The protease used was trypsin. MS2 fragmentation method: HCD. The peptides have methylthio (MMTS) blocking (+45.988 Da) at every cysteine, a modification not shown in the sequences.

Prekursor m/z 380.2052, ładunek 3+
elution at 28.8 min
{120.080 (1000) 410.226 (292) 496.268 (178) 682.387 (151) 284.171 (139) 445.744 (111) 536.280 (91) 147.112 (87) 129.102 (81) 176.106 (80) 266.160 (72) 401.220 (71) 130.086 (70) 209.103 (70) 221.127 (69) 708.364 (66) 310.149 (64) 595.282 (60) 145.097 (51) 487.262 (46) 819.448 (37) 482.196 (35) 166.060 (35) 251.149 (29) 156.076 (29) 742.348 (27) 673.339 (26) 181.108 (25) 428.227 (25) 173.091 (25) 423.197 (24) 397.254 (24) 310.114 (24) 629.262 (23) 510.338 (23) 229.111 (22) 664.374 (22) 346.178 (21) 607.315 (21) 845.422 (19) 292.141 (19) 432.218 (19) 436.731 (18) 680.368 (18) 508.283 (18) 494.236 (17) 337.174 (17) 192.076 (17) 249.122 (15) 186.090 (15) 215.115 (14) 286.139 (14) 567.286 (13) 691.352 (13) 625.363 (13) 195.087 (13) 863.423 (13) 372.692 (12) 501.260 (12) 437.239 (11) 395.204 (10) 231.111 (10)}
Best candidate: FTAHGDIIHK
Estimated confidence: 0.99
Calculated mass: 1137.5931 Da; Share of listed intensity explained: 80%; Bonds covered: 9 of 9; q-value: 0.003
Fragment annotation:
{120.080 (1000)[imm F] 410.226 (292)[y7^2+] 496.268 (178)[y9^2+] 682.387 (151)[y6] 284.171 (139)[y2] 445.744 (111)[y8^2+] 536.280 (91)[unassigned] 147.112 (87)[y1] 129.102 (81)[y1-H2O] 176.106 (80)[unassigned] 266.160 (72)[y2-H2O] 401.220 (71)[y7-H2O^2+] 130.086 (70)[y1-NH3] 209.103 (70)[int. AH] 221.127 (69)[a2] 708.364 (66)[unassigned] 310.149 (64)[int. TAH] 595.282 (60)[unassigned] 145.097 (51)[int. TA-CO] 487.262 (46)[y9-H2O^2+] 819.448 (37)[y7] 482.196 (35)[unassigned] 166.060 (35)[unassigned] 251.149 (29)[int. IH] 156.076 (29)[unassigned] 742.348 (27)[b7] 673.339 (26)[unassigned] 181.108 (25)[int. AH-CO] 428.227 (25)[unassigned] 173.091 (25)[int. TA] 423.197 (24)[int. HGDI] 397.254 (24)[y3] 310.114 (24)[int. HGD] 629.262 (23)[b6] 510.338 (23)[y4] 229.111 (22)[b4^2+] 664.374 (22)[y6-H2O] 346.178 (21)[unassigned] 607.315 (21)[unassigned] 845.422 (19)[unassigned] 292.141 (19)[int. TAH-H2O] 432.218 (19)[unassigned] 436.731 (18)[unassigned] 680.368 (18)[unassigned] 508.283 (18)[unassigned] 494.236 (17)[unassigned] 337.174 (17)[unassigned] 192.076 (17)[unassigned] 249.122 (15)[b2] 186.090 (15)[unassigned] 215.115 (14)[unassigned] 286.139 (14)[int. GDI] 567.286 (13)[unassigned] 691.352 (13)[unassigned] 625.363 (13)[y5] 195.087 (13)[int. HG] 863.423 (13)[unassigned] 372.692 (12)[unassigned] 501.260 (12)[unassigned] 437.239 (11)[unassigned] 395.204 (10)[unassigned] 231.111 (10)[b2-H2O]}